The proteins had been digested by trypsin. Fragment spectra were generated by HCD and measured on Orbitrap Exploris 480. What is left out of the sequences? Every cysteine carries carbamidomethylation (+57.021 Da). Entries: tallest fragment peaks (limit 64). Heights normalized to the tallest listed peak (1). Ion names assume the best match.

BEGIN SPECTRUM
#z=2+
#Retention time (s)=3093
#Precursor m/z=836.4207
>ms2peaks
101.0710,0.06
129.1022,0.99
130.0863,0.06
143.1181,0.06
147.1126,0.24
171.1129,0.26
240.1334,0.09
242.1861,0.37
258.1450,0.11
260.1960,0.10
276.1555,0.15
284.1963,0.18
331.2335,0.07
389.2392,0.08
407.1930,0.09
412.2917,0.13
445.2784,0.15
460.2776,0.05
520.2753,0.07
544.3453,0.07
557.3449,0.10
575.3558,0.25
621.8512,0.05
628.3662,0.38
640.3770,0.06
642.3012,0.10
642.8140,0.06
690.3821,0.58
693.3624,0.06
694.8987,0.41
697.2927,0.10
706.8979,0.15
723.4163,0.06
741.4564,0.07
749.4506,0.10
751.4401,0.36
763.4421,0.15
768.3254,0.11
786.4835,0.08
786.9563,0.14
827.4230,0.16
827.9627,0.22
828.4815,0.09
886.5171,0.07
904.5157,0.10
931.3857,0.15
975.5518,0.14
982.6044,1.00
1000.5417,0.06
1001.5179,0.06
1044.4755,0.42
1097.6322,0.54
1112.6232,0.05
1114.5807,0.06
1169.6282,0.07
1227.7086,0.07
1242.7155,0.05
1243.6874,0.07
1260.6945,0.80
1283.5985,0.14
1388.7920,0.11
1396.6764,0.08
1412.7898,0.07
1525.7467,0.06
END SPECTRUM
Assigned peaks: [(147.11, "y1 +K"), (276.16, "y2 +E"), (389.24, "y3 +I"), (460.28, "y4 +A"), (628.37, "y6 +PA"), (741.46, "y7 +I"), (904.52, "y8 +Y"), (975.55, "y9 +A"), (1112.62, "y10 +H"), (1169.63, "y11 +G"), (693.36, "y13++ +TD"), (697.29, "b7"), (768.33, "b8 +A"), (931.39, "b9 +Y"), (1044.48, "b10 +I"), (1283.60, "b13 +PAA"), (642.30, "b13++"), (1396.68, "b14 +I"), (1525.75, "b15 +E"), (129.10, "y1-H2O"), (130.09, "y1-NH3"), (258.15, "y2-H2O"), (886.52, "y8-H2O"), (827.42, "p-H2O++"), (240.13, "internal-PAA"), (101.07, "imm(Q)")]
Best hit: GTQTDGHAYIPAAIEK 99%
Modified residues: none
Molecular formula: C73H114N20O25
Monoisotopic mass: 1670.8264 Da
Error: +0.3 ppm
Explained intensity: 36%
Backbone bonds with an ion: 11 of 15
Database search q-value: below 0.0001
Protein: UDP-N-acetylmuramoyl-L-alanyl-D-glutamate--2,6-diaminopimelate ligase (murE, A0A6N2X3C4)
Protein positions: 44-59
Neutral mass: 1670.827 Da
Stretches of unproven order: G1-Q3, T4-D5, P11-A12
Apparently also in the isolation window: VALKYDPVNKVNAIK, charge 2, m/z 836.49; its peaks: b2 171.11, y2 260.20, b3 284.20, y3 331.23, b4 412.29, y4 445.28, y5 544.35, b5 575.36, b6 690.38, y7 786.48, y9 982.60, b9 1000.54, y10 1097.63, b11 1227.71, y11 1260.69, y12 1388.79, b13 1412.79